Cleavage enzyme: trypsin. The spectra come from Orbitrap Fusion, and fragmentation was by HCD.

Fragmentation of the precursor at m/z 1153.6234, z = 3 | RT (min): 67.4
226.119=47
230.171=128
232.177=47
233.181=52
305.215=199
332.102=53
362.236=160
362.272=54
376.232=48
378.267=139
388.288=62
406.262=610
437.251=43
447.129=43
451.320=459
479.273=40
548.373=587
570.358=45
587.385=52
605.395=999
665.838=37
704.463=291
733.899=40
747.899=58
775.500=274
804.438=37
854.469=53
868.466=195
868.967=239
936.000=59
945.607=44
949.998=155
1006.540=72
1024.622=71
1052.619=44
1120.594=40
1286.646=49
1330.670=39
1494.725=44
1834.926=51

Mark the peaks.
451.320 y1 +K(+304.21), 548.373 y2 +P, 605.395 y3 +G, 704.463 y4 +V, 775.500 y5 +A, 945.607 y7 +GI, 406.262 b1 +(+304.21)-T, 1052.619 b7, 747.899 b11 2+, 804.438 b12 2+ +L, 868.466 b13 2+ +Q, 949.998 b14 2+ +Y, 1006.540 b15 2+ +I, 1120.594 b17 2+ +LD, 587.385 y3-H2O, 378.267 a1, 1024.622 a7, 226.119 internal PQ, 332.102 internal C(+57.02)NG, 447.129 internal DC(+57.02)NG, 479.273 internal PPQR, 305.215 tag ion, 868.967 b13 2+ isotope

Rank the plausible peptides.
(+304.21)-TPPQRPAPQGC(+57.02)LQYILDC(+57.02)NGIAVGPK(+304.21)
Confidence in the match: firm, 99%
Runners-up: none close